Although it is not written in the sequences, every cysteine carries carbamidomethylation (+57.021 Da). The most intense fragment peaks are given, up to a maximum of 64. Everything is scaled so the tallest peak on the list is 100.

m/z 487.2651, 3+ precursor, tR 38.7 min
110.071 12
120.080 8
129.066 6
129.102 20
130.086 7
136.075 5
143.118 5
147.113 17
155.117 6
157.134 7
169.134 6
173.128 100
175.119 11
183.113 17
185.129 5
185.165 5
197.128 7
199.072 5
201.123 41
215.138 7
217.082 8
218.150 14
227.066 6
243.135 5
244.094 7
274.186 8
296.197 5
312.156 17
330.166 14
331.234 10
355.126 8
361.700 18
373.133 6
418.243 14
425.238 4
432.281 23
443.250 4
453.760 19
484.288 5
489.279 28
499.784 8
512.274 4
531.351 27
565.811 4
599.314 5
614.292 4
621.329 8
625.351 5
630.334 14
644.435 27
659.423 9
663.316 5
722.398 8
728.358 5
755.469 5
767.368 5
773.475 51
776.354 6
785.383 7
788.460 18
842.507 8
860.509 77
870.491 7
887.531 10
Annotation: y1 = 147.113, y2 = 218.150, y6 = 659.423, y7 = 788.460, y8 = 887.531, y10^2 = 565.811, y11^2 = 630.334, b2 = 201.123, b3 = 330.166, y1-H2O = 129.102, y1-NH3 = 130.086, y9-NH3^2 = 499.784, y11-H2O^2 = 621.329, b2-H2O = 183.113, b3-H2O = 312.156, a2 = 173.128, int EDQ-H2O = 355.126, int EDQ = 373.133
Rank 1: SLEDQVETLRAAK, 90%
Monoisotopic mass: 1458.7678 Da
Matched intensity: 39%
Bond coverage: 7 of 12
Protein: Glucosidase 2 subunit beta (Prkcsh, O08795)
Organism: Mus musculus
Measured neutral mass: 1458.773 Da
Likely co-fragmented peptide: LSEIVTLAK, charge 2, m/z 487.30; its peaks: y3 = 331.234, y4 = 432.281, b4 = 443.250, y5 = 531.351, y6 = 644.435, y7 = 773.475, y8 = 860.509

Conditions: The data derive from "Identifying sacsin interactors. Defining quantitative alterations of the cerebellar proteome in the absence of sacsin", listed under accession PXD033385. The study's record names Homo sapiens and Mus musculus. Sample details: strain: C57BL/6; material: cerebellum; genotype: wild type; extract: whole tissue lysate (8 M urea); method: Orbitrap Exploris 480. Peptides were produced with trypsin as the protease. Peptide fragmentation: HCD.